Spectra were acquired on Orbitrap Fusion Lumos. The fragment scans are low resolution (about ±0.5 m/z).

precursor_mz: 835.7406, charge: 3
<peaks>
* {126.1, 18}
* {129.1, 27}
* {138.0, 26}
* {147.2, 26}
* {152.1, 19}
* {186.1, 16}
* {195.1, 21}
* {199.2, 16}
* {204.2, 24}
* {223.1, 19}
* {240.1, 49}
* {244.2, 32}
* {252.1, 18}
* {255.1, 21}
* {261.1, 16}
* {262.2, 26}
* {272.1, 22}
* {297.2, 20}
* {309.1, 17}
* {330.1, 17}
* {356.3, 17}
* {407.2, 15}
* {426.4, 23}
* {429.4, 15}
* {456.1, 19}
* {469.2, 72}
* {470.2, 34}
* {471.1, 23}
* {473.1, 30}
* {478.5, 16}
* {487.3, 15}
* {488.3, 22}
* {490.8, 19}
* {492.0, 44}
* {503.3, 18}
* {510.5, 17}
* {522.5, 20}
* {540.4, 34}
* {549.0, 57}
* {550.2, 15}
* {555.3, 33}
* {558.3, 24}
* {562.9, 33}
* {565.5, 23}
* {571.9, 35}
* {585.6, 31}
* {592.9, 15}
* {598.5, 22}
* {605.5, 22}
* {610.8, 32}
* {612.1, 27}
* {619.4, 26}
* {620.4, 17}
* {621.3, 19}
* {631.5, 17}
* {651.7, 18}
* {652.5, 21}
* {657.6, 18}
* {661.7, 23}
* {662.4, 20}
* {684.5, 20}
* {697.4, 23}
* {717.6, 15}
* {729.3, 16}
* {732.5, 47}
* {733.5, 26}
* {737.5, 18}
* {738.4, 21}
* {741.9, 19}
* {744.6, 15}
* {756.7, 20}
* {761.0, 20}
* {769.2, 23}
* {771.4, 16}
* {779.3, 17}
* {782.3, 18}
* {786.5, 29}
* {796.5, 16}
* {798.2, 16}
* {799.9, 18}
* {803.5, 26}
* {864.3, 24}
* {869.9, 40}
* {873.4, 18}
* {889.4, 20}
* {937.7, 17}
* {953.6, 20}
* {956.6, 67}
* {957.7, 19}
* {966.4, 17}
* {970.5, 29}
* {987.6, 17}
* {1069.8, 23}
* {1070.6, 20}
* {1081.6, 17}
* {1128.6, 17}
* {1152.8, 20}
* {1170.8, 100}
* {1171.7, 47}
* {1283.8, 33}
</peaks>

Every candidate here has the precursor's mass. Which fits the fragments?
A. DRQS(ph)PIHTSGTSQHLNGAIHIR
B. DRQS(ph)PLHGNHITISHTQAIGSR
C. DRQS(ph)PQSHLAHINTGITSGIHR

Answer: B
Matched b and y fragment ions: 3 for A, 16 for B and 3 for C.

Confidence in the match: 99%
Fragment annotation:
a_2 244.2
b_2-NH3 255.1
y_2 262.2
b_2 272.1
y_5 503.3
b_10-H3PO4²⁺ 562.9
y_11²⁺ 585.6
b_11-H3PO4²⁺ 619.4
y_6 631.5
y_7 732.5
y_7 M+1 733.5
y_15²⁺ 796.5
prec-H3PO4³⁺ 803.5
y_9 956.6
y_9 M+1 957.7
b_9-H3PO4 987.6
y_10 1069.8
y_10 M+1 1070.6
y_11 1170.8
y_11 M+1 1171.7
y_12 1283.8